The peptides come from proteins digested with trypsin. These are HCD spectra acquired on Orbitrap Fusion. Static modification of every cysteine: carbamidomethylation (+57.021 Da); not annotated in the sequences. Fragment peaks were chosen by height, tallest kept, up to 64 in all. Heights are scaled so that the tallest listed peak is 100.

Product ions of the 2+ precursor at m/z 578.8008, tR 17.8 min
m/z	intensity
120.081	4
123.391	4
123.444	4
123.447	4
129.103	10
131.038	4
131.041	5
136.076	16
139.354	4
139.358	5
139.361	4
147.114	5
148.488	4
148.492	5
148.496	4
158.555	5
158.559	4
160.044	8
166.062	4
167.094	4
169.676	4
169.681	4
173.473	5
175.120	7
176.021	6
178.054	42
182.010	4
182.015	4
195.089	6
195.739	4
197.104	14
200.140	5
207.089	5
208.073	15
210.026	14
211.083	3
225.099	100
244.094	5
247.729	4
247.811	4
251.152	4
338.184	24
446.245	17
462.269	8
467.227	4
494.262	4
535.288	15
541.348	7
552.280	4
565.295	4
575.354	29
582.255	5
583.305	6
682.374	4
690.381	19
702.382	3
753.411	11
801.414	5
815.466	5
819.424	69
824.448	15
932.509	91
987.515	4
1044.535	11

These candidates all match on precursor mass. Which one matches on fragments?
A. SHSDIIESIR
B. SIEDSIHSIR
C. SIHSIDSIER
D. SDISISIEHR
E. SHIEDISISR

It is E, SHIEDISISR. Matched b and y fragment ions: 4 for A, 2 for B, 4 for C, 2 for D and 11 for E.

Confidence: 0.99
Fragment matches:
- y1, 175.120
- a2, 197.104
- b2-H2O, 207.089
- b2, 225.099
- int. HI, 251.152
- b3, 338.184
- y4, 462.269
- b4, 467.227
- y9++, 535.288
- y5, 575.354
- b5, 582.255
- y6, 690.381
- y7-H2O, 801.414
- y7, 819.424
- y8, 932.509